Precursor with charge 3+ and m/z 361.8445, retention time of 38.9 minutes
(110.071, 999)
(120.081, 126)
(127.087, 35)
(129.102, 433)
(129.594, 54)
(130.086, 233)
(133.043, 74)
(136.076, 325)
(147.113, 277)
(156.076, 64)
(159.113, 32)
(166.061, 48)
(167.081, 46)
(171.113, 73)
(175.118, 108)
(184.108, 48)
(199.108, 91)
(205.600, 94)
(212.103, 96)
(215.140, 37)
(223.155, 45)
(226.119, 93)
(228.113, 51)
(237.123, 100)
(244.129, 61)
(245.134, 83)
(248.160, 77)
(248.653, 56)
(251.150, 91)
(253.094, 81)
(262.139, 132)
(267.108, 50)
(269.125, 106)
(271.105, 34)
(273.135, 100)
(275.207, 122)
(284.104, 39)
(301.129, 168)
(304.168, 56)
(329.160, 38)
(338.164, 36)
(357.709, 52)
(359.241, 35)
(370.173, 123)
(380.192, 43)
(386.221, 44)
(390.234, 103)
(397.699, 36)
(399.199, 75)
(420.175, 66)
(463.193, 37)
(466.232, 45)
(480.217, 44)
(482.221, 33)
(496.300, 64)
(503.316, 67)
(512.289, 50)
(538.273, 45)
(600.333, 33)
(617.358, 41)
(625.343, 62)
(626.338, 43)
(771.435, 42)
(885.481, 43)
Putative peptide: HLEHTGFDK
Match confidence: 99%
Alternative assignments: none in contention
Mods: none
Chemical formula: C48H70N14O15
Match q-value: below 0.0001
Protein's organism: Mus musculus
Measured neutral mass: 1082.512 Da
Explained peaks:
110.07  imm. H
120.08  imm. F
129.10  y1-H2O
130.09  y1-NH3
147.11  y1
223.16  a2
244.13  y2-H2O
251.15  b2
262.14  y2
329.16  b6-H2O^2
338.16  b6^2
380.19  b3
466.23  y4
Likely also present: TPNGPNIDKK (3+), giving b2 199.11, y2 275.21, b4 370.17, y3 390.23, y4 503.32, y5 617.36, y7 771.44, y8 885.48

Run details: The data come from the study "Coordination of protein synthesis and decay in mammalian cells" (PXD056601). The specimen is from Mus musculus. FASP digestion (TCEP reduction, iodoacetamide alkylation, trypsin/LysC), C18 StageTip desalting; nanoLC on 50 cm C18 column, 150 min gradient, Orbitrap Exploris 480, data-dependent HCD acquisition, label-free quantification. The enzyme used for digestion was trypsin. Precursors were fragmented using HCD; instrument: Orbitrap Exploris 480.